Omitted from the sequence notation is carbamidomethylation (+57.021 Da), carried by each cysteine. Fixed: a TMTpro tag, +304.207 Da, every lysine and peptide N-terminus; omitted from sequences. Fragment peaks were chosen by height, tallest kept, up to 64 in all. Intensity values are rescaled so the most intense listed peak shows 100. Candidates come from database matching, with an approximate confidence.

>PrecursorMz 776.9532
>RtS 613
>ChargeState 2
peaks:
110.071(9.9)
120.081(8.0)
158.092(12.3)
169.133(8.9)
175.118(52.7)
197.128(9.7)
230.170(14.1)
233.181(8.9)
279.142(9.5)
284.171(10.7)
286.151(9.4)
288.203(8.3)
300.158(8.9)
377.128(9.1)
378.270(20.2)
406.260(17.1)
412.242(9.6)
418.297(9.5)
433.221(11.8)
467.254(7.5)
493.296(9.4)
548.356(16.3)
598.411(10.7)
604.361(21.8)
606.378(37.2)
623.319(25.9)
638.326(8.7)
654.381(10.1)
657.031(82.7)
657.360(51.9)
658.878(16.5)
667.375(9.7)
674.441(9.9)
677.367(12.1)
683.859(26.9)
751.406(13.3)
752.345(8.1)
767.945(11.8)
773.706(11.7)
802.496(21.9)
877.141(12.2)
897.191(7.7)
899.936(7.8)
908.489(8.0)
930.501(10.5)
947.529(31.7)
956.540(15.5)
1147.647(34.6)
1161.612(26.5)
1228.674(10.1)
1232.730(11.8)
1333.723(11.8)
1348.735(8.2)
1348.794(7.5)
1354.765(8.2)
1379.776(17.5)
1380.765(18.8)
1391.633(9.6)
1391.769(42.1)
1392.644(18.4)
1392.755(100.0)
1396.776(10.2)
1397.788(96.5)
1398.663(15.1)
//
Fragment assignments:
- 175.118: y1 +R
- 638.326: y6
- 751.406: y7 +L
- 947.529: y9 +PV
- 1147.647: y11 +SI
- 406.260: b1 +T
- 493.296: b2 +S
- 606.378: b3 +I
- 802.496: b5 +PV
- 158.092: y1-NH3
- 286.151: y3-NH3
- 433.221: y4-NH3
- 930.501: y9-NH3
- 1232.730: b9-H2O
- 378.270: a1
- 767.945: parent-H2O++
- 120.081: imm F
Call: TSIPVLTSFGAR
Confidence in the match: confident
Modifications: only the fixed ones
Formula: C64[13C]7H118N16[15N]2O20
Monoisotopic mass: 1551.8945 Da
Explained intensity: 27%
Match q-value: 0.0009

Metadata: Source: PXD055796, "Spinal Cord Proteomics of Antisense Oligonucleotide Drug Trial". The sample was sourced from Homo sapiens. The sample: run type: fraction series; material: spinal cord tissue; extract: high-pH reversed-phase peptide fraction; fraction: 25. The proteins were cleaved with trypsin. Setup: Orbitrap Astral, HCD.